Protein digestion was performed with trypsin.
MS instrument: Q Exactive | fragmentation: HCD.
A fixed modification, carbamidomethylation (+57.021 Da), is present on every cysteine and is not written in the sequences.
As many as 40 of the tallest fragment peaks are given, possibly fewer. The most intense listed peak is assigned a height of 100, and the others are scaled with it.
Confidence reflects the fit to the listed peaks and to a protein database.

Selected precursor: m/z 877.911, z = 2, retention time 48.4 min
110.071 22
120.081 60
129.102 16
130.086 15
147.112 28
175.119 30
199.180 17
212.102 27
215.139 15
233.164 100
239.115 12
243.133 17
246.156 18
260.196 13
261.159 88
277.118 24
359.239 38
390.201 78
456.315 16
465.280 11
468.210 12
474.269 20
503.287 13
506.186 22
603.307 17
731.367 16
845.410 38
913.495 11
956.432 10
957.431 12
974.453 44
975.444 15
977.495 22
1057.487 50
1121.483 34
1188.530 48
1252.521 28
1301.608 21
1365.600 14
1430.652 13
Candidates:
1. LFELMM(+15.99)ENQEDLAR (very strong)
Modified residues: oxidation on M6
Molecular formula: C74H119N19O26S2
Theoretical neutral mass: 1753.8015 Da
Share of listed intensity explained: 77%
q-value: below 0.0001
Observed mass: 1753.807 Da
Explained peaks:
110.071 22 unknown
120.081 60 immonium F
129.102 16 unknown
130.086 15 unknown
147.112 28 unknown
175.119 30 y1
199.180 17 unknown
212.102 27 unknown
215.139 15 internal EL-CO
233.164 100 a2
239.115 12 unknown
243.133 17 internal EL
246.156 18 y2
260.196 13 unknown
261.159 88 b2
277.118 24 internal FE
359.239 38 y3
390.201 78 b3
456.315 16 unknown
465.280 11 unknown
468.210 12 unknown
474.269 20 y4
503.287 13 b4
506.186 22 unknown
603.307 17 y5
731.367 16 y6
845.410 38 y7
913.495 11 unknown
956.432 10 y8-H2O
957.431 12 y8-NH3
974.453 44 y8
975.444 15 unknown
977.495 22 unknown
1057.487 50 y9-CH4SO
1121.483 34 y9
1188.530 48 y10-CH4SO
1252.521 28 y10
1301.608 21 y11-CH4SO
1365.600 14 y11
1430.652 13 y12-CH4SO